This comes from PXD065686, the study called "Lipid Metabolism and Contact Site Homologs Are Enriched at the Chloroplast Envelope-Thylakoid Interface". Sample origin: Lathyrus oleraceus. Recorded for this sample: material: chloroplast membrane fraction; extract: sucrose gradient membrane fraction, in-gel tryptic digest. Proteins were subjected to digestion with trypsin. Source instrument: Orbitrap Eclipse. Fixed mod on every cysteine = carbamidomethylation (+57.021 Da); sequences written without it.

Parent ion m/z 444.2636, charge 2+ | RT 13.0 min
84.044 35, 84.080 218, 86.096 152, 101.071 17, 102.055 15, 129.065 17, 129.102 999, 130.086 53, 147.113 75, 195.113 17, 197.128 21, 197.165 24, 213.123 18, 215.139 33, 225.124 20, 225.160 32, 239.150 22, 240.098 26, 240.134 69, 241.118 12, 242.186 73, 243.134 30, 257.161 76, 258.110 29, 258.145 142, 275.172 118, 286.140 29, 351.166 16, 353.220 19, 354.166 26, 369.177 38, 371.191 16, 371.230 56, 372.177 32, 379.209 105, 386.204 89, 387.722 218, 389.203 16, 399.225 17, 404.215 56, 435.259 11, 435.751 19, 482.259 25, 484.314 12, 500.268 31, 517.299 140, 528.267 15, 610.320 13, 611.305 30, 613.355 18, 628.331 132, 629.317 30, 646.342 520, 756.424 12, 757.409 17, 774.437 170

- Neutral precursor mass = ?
  A neutral mass of 886.513 Da follows from (m/z − 1.00728) × 2.

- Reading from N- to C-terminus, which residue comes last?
  K (lysine).

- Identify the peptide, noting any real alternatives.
    LKELEQK, firm

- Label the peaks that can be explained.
  84.044 is immonium E-H2O, 84.080 is immonium K-NH3, 86.096 is immonium L/I, 101.071 is immonium Q, 102.055 is immonium E, 129.102 is y_1-H2O, 130.086 is y_1-NH3, 147.113 is y_1, 215.139 is int(EL-CO), 225.124 is int(EL-H2O), 225.160 is b_2-NH3, 240.098 is int(EQ-H2O), 242.186 is b_2, 243.134 is int(EL), 257.161 is y_2-H2O, 258.110 is int(EQ), 258.145 is y_2-NH3, 275.172 is y_2, 353.220 is b_3-H2O, 354.166 is int(ELE-H2O), 371.191 is int(LEQ), 371.230 is b_3, 372.177 is int(ELE), 379.209 is y_6-NH3(2+), 386.204 is y_3-H2O, 387.722 is y_6(2+), 404.215 is y_3, 435.259 is precursor-H2O(2+), 435.751 is precursor-NH3(2+), 484.314 is b_4, 500.268 is y_4-NH3, 517.299 is y_4, 613.355 is b_5, 628.331 is y_5-H2O, 629.317 is y_5-NH3, 646.342 is y_5, 756.424 is y_6-H2O, 757.409 is y_6-NH3, 774.437 is y_6